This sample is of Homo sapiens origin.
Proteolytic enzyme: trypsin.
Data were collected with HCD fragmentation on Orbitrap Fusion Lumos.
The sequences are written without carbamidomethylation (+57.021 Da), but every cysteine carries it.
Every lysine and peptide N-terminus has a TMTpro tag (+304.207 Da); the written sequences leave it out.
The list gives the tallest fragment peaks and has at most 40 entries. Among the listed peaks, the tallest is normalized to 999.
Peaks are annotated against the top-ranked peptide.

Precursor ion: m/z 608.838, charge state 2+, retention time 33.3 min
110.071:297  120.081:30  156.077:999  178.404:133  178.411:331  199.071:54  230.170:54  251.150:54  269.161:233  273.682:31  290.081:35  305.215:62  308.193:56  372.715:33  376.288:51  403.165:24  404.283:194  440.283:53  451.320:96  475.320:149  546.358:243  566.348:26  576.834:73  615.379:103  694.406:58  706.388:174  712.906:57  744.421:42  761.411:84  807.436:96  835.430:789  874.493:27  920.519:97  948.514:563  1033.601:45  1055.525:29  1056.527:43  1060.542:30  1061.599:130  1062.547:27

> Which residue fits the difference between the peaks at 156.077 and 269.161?
The separation is 113.084, consistent with leucine or isoleucine (L/I) at residue mass 113.084.

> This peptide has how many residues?
Residues: 8.

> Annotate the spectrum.
156.077 -> y1 +H | 269.161 -> y2 +L | 404.283 -> b1 +V | 475.320 -> b2 +A | 546.358 -> b3 +A | 706.388 -> b4 +C | 835.430 -> b5 +E | 948.514 -> b6 +L | 1061.599 -> b7 +L | 251.150 -> y2-H2O | 376.288 -> a1 | 807.436 -> a5 | 920.519 -> a6 | 1033.601 -> a7 | 290.081 -> int CE | 403.165 -> int CEL | 110.071 -> Imm-H | 305.215 -> intact tag

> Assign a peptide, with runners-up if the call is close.
VAACELLH [very high, 99%]

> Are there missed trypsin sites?
Count: 0.

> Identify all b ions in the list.
b1, b2, b3, b4, b5, b6 and b7.